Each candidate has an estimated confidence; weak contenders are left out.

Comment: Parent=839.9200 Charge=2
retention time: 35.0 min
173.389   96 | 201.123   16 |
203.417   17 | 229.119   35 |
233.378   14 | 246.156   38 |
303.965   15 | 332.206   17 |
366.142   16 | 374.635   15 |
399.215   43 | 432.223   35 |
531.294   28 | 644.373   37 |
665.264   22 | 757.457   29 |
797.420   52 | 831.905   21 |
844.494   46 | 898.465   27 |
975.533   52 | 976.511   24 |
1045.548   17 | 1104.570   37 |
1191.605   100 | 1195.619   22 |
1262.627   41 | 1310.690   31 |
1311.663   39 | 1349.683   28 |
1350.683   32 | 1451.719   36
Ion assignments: 246.156: y2 +AR; 432.223: y4 +AD; 531.294: y5 +V; 644.373: y6 +L; 757.457: y7 +L; 844.494: y8 +S; 975.533: y9 +M; 1104.570: y10 +E; 1191.605: y11 +S; 1262.627: y12 +A; 1349.683: y13 +S; 229.119: b2 +VE; 201.123: a2; 1350.683: y13 iso1
Peptide call: VETSASEMSLLVADAR
Conf.: 0.99
PTMs: none
Mass error: +0.7 ppm
Bond coverage: 12 of 15
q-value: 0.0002
Observed mass: 1677.825 Da
Stretches of unproven order: V1-E2, A13-D14, A15-R16

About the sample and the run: Sample organism: Ferrimicrobium acidiphilum DSM 19497. Sample details: run type: fraction series; strain: DSM 19497; material: cells; fraction: basic reverse phase fraction 07. The enzyme used for digestion was trypsin. Tandem mass spectra were obtained on Orbitrap Fusion by means of HCD fragmentation.